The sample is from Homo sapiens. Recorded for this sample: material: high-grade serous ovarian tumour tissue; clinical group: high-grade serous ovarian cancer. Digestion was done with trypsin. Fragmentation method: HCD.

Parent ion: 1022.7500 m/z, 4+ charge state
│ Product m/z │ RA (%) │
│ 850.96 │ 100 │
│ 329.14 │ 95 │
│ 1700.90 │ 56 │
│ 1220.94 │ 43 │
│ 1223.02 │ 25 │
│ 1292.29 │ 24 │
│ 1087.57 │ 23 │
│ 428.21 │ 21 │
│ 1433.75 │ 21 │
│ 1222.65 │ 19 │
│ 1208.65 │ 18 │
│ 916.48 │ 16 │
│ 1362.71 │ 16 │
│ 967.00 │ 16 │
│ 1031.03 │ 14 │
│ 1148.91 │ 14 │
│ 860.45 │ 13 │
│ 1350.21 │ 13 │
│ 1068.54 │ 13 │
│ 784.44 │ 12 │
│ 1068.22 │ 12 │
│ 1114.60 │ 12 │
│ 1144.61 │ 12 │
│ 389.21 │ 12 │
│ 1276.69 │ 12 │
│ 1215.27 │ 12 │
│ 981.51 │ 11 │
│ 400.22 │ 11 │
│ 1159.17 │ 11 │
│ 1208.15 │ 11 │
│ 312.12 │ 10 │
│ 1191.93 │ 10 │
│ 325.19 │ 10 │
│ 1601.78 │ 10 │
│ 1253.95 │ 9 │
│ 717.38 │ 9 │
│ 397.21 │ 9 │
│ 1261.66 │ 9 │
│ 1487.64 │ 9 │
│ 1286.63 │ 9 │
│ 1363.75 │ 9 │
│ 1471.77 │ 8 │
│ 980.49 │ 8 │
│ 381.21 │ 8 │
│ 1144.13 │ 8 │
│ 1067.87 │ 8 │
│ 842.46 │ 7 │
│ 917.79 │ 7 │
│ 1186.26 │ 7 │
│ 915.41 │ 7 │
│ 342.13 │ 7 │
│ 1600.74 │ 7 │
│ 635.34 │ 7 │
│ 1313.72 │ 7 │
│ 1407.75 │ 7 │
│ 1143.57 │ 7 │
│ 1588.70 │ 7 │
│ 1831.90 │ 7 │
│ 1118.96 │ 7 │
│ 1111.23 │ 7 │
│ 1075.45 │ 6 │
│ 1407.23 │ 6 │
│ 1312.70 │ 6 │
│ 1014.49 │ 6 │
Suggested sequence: NVDVSENEMEEIFHQILQTMPGIATFSSRPQAVQGGK
Probability correct: 99%
PTMs: none
Molecular formula: C176H279N49O59S2
Monoisotopic mass: 4086.9779 Da
Matched intensity: 67%
Cleavages seen: 21 of 36
Protein: Translation initiation factor IF-3, mitochondrial (MTIF3, Q9H2K0)
Protein's organism: Homo sapiens
Order not fixed by the main ion series: N1-V2, N7-E8, M9-I12, P21-I23, S27-R29, P30-V33, Q34-K37
Assignments:
- 389.21: y4
- 784.44: y8
- 1114.60: y11
- 1261.66: y12
- 1362.71: y13
- 1433.75: y14
- 717.38: y14²⁺
- 1700.90: y17
- 850.96: y17²⁺
- 916.48: y18²⁺
- 967.00: y19²⁺
- 1031.03: y20²⁺
- 1087.57: y21²⁺
- 1144.13: y22²⁺
- 1208.15: y23²⁺
- 1276.69: y24²⁺
- 1350.21: y25²⁺
- 1067.87: y29³⁺
- 1148.91: y31³⁺
- 1191.93: y32³⁺
- 1220.94: y33³⁺
- 1253.95: y34³⁺
- 1292.29: y35³⁺
- 329.14: b3
- 428.21: b4
- 1014.49: b17²⁺
- 842.46: y17-NH3²⁺
- 312.12: b3-NH3
- 400.22: a4
- 1208.65: y23²⁺ M+1